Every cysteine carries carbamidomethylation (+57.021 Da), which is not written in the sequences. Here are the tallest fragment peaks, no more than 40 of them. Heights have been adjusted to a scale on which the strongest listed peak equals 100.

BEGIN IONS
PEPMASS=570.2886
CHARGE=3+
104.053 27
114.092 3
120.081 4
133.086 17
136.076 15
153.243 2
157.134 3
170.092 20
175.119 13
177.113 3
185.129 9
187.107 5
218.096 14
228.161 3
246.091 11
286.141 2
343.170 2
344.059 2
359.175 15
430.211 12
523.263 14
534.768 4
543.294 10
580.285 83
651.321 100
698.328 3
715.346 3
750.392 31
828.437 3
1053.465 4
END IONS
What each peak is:
- y1, 175.119
- y4, 523.263
- y5, 580.285
- y6, 651.321
- y7, 750.392
- b2, 246.091
- b3, 359.175
- b4, 430.211
- b5, 543.294
- b8, 828.437
- y3-NH3, 343.170
- a2, 218.096
- int. LA-CO, 157.134
- int. LA, 185.129
- int. IDG, 286.141
- M immonium, 104.053
- Y immonium, 136.076
Hits:
#1 NMLALIDGMVAGYNAR (99%)
Explained intensity: 83%
Cleavages seen: 10 of 15
Measured neutral mass: 1707.844 Da
Order not fixed by the main ion series: N1-M2, I6-G8, Y13-A15

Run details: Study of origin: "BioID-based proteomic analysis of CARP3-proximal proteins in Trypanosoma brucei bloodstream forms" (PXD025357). Sample source (organism): Trypanosoma brucei. Recorded for this sample: material: cells; time: bloodstream form. The digesting enzyme was trypsin. Recorded on Q Exactive. The peak lists were processed by MaxQuant, which moves fragments of known charge to their 1+ m/z.